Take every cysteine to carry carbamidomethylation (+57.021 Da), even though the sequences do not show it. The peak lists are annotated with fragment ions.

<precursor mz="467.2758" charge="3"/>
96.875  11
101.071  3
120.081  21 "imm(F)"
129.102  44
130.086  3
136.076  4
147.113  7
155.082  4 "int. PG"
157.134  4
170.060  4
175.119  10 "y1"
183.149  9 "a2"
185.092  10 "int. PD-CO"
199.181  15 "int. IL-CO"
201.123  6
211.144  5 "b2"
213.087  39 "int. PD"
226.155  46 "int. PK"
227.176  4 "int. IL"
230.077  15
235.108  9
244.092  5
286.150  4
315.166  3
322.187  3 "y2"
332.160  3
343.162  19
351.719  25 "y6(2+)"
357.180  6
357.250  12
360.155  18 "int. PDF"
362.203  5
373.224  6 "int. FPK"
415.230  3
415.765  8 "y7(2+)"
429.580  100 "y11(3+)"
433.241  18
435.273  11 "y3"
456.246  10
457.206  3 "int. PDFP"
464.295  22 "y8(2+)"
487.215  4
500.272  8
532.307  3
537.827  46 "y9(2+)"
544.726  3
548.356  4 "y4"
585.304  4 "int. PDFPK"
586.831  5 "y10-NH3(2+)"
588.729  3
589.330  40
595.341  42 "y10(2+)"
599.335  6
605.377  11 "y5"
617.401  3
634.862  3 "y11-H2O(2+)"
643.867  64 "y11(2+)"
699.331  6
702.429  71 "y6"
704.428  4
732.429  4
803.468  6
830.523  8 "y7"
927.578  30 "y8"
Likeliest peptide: IPDFPKPGILFR
Estimated confidence: 99%
Elemental formula: C69H106N16O15
Calculated monoisotopic mass: 1398.8024 Da
Precursor mass error: +2.3 ppm
Bond coverage: 11 of 11
Precursor neutral mass: 1398.806 Da
Specificity: one end was not made by the enzyme
Order not shown by the fragments: none

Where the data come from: Conditions of this sample: organism: Synechococcus; treatment: cyanophage infection. Protein digestion was performed with trypsin. The fragmentation method was HCD, and the measurements were made on Q Exactive.